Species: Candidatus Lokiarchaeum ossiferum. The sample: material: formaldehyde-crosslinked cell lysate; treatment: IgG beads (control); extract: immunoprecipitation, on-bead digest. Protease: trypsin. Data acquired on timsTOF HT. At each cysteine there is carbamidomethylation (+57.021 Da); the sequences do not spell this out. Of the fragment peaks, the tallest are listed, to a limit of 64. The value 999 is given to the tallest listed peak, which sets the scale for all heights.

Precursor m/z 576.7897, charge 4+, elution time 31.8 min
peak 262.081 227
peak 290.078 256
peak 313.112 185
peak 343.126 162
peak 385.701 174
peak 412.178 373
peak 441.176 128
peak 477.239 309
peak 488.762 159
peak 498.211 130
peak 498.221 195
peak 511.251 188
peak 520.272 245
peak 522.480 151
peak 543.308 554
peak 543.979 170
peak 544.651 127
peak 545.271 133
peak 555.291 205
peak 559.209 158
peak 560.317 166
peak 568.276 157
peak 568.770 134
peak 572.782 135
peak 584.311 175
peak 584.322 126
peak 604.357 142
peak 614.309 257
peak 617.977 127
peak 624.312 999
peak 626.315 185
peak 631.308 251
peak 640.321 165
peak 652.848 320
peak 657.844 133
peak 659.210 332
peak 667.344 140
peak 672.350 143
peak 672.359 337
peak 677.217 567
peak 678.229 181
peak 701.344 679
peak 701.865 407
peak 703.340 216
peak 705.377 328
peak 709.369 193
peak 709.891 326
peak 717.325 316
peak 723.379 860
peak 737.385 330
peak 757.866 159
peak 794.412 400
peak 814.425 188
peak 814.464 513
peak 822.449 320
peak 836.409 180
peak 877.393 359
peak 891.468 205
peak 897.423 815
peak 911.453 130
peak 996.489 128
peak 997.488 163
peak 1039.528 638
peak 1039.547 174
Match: CETDGNPLIHKPGALSMAHAGK [good]
Theoretical neutral mass: 2303.1151 Da | Mass error: +6.3 ppm | Share of listed intensity explained: 32% | Backbone bonds with an ion: 9 of 21 | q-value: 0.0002 | Protein match: peptidylprolyl isomerase (NEF87_002066, A0ABY6HTA6) | Residues the ladder does not order: C1-E2, T3-N6, P7-I9, P12-A14, A18-K22
Peak assignments:
m/z 614.31: y6
m/z 701.34: y7 +S
m/z 814.43: y8 +L
m/z 1039.53: y11 +PGA
m/z 520.27: y11²⁺
m/z 584.32: y12²⁺ +K
m/z 652.85: y13²⁺ +H
m/z 814.46: y16²⁺ +PLI
m/z 543.31: y16³⁺
m/z 672.36: y20³⁺
m/z 290.08: b2 +CE
m/z 677.22: b6
m/z 911.45: b17²⁺
m/z 891.47: y18-NH3²⁺
m/z 659.21: b6-H2O
m/z 262.08: a2